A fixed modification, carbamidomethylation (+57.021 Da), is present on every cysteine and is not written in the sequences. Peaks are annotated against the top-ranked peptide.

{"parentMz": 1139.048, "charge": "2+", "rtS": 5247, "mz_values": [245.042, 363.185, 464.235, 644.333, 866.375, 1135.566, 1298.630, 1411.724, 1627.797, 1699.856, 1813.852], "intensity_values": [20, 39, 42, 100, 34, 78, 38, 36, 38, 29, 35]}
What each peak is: 363.19 = y3, 464.24 = y4, 866.38 = y8, 644.33 = b6, 1135.57 = b11, 1298.63 = b12, 1411.72 = b13, 1627.80 = b15, 1813.85 = b17
Hits:
1) RATISDGSTVFYITDADTSEK, 90%
Bond coverage: 7 of 20 | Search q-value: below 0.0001 | Protein match: Uncharacterized protein (CHLRE_01g061077v5, A8JCS8) | Species: Chlamydomonas reinhardtii

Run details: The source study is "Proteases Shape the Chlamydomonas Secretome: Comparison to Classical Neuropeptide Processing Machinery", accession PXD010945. The sample originates from Chlamydomonas reinhardtii. Conditions of this sample: material: soluble secretome of mating gametes; extract: SDS-PAGE gel slice, tryptic digest. Digestion: trypsin. MS used: Orbitrap Fusion.